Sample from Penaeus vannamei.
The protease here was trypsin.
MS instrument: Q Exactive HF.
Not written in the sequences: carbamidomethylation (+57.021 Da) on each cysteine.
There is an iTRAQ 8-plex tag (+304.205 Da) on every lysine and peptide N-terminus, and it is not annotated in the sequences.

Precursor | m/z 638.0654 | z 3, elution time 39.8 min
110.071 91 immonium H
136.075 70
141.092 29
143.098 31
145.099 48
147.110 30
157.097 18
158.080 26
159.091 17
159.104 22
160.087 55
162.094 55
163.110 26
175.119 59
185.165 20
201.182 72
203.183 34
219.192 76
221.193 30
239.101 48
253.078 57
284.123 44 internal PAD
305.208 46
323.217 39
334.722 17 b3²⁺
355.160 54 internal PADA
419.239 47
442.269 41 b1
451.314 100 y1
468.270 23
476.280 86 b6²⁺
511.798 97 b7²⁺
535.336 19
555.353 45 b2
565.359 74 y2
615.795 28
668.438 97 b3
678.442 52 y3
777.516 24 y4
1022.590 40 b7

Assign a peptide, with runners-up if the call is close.
* HIIPADAIVINK - secure